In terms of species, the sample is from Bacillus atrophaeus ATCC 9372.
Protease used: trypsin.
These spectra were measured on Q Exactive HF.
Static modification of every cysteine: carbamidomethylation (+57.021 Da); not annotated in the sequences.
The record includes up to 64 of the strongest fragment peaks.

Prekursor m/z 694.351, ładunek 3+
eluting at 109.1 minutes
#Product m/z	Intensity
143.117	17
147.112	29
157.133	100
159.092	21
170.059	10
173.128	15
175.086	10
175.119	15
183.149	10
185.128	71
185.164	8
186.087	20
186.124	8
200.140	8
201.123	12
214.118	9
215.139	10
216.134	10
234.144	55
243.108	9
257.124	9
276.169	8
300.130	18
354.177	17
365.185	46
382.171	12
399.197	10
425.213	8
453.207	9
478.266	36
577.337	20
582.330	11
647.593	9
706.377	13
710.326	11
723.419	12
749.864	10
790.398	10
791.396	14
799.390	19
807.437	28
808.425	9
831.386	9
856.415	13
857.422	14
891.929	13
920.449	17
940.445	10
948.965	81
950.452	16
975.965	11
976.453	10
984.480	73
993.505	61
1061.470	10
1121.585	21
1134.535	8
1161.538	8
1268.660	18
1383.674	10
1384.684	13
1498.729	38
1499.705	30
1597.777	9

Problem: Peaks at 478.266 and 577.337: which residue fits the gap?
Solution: The residue matching the gap of 99.071 is valine (V), residue mass 99.068.

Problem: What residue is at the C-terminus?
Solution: It is lysine (K).

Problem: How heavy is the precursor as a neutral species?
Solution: With 1.00728 as the proton mass, (m/z − 1.00728) × 3 = 2080.031 Da.

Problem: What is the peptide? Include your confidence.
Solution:
1. IAGGANVDDFKWTEVLMSK (prob. 99%)

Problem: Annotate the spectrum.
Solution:
- y1, 147.11
- a2, 157.13
- imm W, 159.09
- b2, 185.13
- int(AN), 186.09
- int(NV-CO), 186.12
- int(NV), 214.12
- y2-H2O, 216.13
- y2, 234.14
- int(GAN), 243.11
- int(AGGA), 257.12
- int(FK), 276.17
- int(GGAN), 300.13
- y3, 365.19
- y4, 478.27
- y5, 577.34
- y6, 706.38
- y12^2+, 749.86
- y7-NH3, 790.40
- y13^2+, 799.39
- y7, 807.44
- y14^2+, 856.42
- y15^2+, 891.93
- y16^2+, 920.45
- y17-NH3^2+, 940.45
- y17^2+, 948.97
- y18-NH3^2+, 975.97
- y18^2+, 984.48
- y8, 993.51
- y9, 1121.59
- y10, 1268.66
- y11, 1383.67
- y11 M+1, 1384.68
- y12, 1498.73
- y13, 1597.78

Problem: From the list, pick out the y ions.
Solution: y1, y2, y3, y4, y5, y6, y7, y8, y9, y10, y11, y12, y13, y14, y15, y16, y17 and y18.

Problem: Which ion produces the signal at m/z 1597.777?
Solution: m/z 1597.777 corresponds to y13, i.e. the last 13 residues (VDDFKWTEVLMSK), charge 1+.

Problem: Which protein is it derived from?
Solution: non-reducing end alpha-L-arabinofuranosidase (BATR1942_12015, A0ABM5LZJ5), residues 207 to 225.